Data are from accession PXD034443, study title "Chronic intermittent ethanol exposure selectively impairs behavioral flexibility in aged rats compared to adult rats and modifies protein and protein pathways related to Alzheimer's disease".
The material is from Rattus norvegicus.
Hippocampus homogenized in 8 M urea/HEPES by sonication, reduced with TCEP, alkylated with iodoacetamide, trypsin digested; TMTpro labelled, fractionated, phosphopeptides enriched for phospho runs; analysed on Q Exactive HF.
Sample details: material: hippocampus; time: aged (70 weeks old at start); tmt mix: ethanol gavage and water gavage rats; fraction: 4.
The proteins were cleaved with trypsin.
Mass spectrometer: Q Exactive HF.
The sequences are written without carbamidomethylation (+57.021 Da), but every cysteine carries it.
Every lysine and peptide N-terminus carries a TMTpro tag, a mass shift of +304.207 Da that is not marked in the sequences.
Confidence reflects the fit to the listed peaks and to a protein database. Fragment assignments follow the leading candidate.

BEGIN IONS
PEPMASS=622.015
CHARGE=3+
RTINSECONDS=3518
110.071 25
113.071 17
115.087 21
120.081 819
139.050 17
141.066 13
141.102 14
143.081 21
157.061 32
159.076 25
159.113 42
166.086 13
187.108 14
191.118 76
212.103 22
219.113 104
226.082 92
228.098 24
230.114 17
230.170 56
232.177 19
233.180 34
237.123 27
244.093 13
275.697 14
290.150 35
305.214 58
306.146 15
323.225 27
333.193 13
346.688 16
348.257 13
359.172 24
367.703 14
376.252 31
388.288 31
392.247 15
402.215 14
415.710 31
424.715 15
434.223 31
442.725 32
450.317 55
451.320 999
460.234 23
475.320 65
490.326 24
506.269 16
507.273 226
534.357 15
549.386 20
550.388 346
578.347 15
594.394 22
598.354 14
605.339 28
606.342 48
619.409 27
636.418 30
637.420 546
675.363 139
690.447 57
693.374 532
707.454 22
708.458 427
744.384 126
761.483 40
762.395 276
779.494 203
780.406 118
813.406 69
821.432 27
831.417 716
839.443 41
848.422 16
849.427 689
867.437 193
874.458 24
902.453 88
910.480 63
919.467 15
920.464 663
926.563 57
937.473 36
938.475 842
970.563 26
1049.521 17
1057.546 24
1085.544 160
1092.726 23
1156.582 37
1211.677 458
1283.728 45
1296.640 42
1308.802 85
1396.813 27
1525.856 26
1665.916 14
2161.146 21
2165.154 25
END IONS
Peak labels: 451.320 is y(1), 550.388 is y(2), 275.697 is y(2)++, 637.420 is y(3), 708.458 is y(4), 779.494 is y(5), 926.563 is y(6), 392.247 is b(1), 507.273 is b(2), 606.342 is b(3), 693.374 is b(4), 780.406 is b(5), 867.437 is b(6), 938.475 is b(7), 1085.544 is b(8), 1156.582 is b(9), 619.409 is y(3)-H2O, 690.447 is y(4)-H2O, 761.483 is y(5)-H2O, 675.363 is b(4)-H2O, 762.395 is b(5)-H2O, 849.427 is b(6)-H2O, 920.464 is b(7)-H2O, 1296.640 is b(11)-H2O, 578.347 is a(3), 839.443 is a(6), 910.480 is a(7), 1057.546 is a(8), 115.087 is internal-AA-CO, 141.066 is internal-SA-H2O, 143.081 is internal-AA, 159.076 is internal-SA, 159.113 is internal-VS-CO, 187.108 is internal-VS, 191.118 is internal-AF-CO, 212.103 is internal-AAS-H2O, 219.113 is internal-AF, 230.114 is internal-AAS, 290.150 is internal-AFA, 306.146 is internal-SAF, 120.081 is Imm-F, 305.214 is intact tag
Proposed peptide: SDVSSSAFAASVK
Match probability: 99%
Chemical formula: C69[13C]14H136N16[15N]4O27
Monoisotopic mass: 1863.0235 Da
Bonds covered: 12 of 12
Species: Rattus norvegicus
Residues the ladder does not order: none